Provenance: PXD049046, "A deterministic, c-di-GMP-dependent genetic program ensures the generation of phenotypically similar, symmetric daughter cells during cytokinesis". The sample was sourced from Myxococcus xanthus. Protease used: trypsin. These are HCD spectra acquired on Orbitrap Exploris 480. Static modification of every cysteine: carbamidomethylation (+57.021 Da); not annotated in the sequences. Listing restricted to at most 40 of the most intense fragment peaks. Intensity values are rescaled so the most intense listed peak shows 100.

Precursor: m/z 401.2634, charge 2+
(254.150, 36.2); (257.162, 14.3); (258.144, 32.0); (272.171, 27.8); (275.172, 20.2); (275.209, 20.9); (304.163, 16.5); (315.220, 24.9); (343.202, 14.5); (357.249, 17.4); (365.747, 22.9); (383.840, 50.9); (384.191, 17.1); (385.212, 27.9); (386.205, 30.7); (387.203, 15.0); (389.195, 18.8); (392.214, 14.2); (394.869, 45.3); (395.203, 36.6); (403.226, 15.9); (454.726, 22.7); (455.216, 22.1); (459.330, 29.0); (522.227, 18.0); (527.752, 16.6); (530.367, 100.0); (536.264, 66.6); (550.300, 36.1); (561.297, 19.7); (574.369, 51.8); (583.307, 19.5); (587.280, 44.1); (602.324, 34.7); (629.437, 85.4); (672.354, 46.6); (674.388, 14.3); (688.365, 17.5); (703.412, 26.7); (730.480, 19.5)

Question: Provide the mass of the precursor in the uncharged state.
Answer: 800.512 Da [(m/z − 1.00728) × 2].

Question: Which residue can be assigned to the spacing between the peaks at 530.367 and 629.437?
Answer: The match is valine (V): gap 99.070, residue mass 99.068.

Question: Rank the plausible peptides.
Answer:
1) ATVAALKK (99%)

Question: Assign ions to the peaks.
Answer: 530.367: y5; 629.437: y6; 254.150: b3-H2O; 459.330: y4; 315.220: y6++; 365.747: y7++; 275.209: y2; 730.480: y7; 343.202: b4

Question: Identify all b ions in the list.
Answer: b4.

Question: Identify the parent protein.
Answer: Dihydrolipoamide acetyltransferase component of pyruvate dehydrogenase complex (BHS09_20760, A0AAE6G1K5), residues 251 to 258; the same sequence is also encoded elsewhere (other genes: 2).

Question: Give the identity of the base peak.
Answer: The annotation at m/z 530.367 is y5, which stands for the last 5 residues (AALKK), charge 1+.